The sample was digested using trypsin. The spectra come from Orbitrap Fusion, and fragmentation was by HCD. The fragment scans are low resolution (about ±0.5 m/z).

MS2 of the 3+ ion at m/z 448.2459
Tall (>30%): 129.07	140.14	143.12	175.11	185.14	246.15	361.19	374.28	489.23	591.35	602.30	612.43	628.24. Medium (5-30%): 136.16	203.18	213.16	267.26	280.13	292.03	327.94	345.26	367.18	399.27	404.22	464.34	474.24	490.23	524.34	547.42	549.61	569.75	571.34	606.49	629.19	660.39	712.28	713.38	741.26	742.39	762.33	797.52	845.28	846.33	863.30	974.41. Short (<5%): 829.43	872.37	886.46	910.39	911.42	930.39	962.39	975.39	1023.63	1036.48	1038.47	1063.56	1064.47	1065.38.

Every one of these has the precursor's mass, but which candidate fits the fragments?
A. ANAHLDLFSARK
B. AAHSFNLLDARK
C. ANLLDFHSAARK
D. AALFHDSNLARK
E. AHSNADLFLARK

B, that is, AAHSFNLLDARK.

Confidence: 0.99
Assignments: 143.12: b2, 489.23: y4, 374.28: y3, 628.24: b6, 602.30: y5, 129.07: y1-H2O, 741.26: b7, 367.18: b4, 490.23: y4 M+1, 629.19: b6 M+1, 280.13: b3, 742.39: b7 M+1, 829.43: y7, 1063.56: y9